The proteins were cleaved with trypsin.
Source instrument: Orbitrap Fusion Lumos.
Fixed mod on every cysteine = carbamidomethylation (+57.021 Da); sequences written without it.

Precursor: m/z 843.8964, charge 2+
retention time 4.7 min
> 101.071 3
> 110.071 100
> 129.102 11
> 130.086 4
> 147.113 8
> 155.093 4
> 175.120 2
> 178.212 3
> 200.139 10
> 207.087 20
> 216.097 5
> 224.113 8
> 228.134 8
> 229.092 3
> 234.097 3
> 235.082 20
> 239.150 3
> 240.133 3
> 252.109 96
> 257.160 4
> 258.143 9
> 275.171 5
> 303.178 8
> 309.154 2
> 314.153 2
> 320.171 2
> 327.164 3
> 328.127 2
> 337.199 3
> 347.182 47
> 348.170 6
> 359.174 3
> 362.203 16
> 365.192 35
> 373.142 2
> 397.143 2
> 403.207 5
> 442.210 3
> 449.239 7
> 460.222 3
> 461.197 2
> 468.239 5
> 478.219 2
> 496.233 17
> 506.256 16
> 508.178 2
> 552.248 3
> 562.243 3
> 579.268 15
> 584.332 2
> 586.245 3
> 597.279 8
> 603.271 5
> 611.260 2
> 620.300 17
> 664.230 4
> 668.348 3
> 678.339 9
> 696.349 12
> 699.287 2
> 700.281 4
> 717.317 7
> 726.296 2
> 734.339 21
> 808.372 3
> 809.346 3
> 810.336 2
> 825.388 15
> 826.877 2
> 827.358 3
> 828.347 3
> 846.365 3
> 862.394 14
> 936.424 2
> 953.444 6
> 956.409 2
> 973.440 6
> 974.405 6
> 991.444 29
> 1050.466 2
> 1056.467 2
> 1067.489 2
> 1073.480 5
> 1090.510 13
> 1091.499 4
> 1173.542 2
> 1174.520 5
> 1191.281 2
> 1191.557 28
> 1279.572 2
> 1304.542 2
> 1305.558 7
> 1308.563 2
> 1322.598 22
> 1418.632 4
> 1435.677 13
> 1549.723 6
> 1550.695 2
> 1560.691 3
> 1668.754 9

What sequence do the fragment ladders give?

Neutral mass 1685.778 Da (precursor m/z 843.8964, 2+).

In the y series, reading runs from the C-terminus and begins at water plus a proton (19.018):
y1 147.113: +128.095 = K
y2 275.171: +128.058 = Q
y3 362.203: +87.032 = S
y4 449.239: +87.036 = S
y5 506.256: +57.017 = G
y6 620.300: +114.044 = N
y7 734.339: +114.039 = N
y8 862.394: +128.055 = Q
y9 991.444: +129.050 = E
y10 1090.510: +99.066 = V
y11 1191.557: +101.047 = T
y12 1322.598: +131.041 = M
y13 1435.677: +113.079 = L/I
y14 1549.723: +114.046 = N
Difference between MH+ and the last y ion: 137.06 = H

b ions, from the N-terminus, starting at a proton (1.007):
b2 252.109: +251.102 = a gap, perhaps H + N
b3 365.192: +113.083 = L/I
b4 496.233: +131.041 = M
b5 597.279: +101.046 = T
b6 696.349: +99.070 = V
b7 825.388: +129.039 = E
b8 953.444: +128.056 = Q
b9 1067.489: +114.045 = N

HNLMTVEQNNGSSQK is the matched peptide, and its calculated mass is 1685.779 Da. The steps do not tell L from I, so the letters chosen there are not shown by the ladders.

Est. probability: 99%
Fragment ions:
147.113	y(1)
275.171	y(2)
362.203	y(3)
449.239	y(4)
506.256	y(5)
620.300	y(6)
734.339	y(7)
862.394	y(8)
991.444	y(9)
1090.510	y(10)
1191.557	y(11)
1322.598	y(12)
1435.677	y(13)
1549.723	y(14)
252.109	b(2)
365.192	b(3)
496.233	b(4)
597.279	b(5)
696.349	b(6)
825.388	b(7)
953.444	b(8)
1067.489	b(9)
129.102	y(1)-H2O
130.086	y(1)-NH3
257.160	y(2)-H2O
258.143	y(2)-NH3
603.271	y(6)-NH3
717.317	y(7)-NH3
973.440	y(9)-H2O
974.405	y(9)-NH3
1073.480	y(10)-NH3
1173.542	y(11)-H2O
1174.520	y(11)-NH3
1305.558	y(12)-NH3
234.097	b(2)-H2O
235.082	b(2)-NH3
347.182	b(3)-H2O
348.170	b(3)-NH3
478.219	b(4)-H2O
579.268	b(5)-H2O
678.339	b(6)-H2O
808.372	b(7)-NH3
936.424	b(8)-NH3
1050.466	b(9)-NH3
611.260	b(11)-NH3++
1308.563	b(12)-NH3
224.113	a(2)
337.199	a(3)
468.239	a(4)
200.139	int NL-CO
216.097	int SQ
228.134	int NL
229.092	int NN
359.174	int NLM
460.222	int NLMT
101.071	Q immonium
110.071	H immonium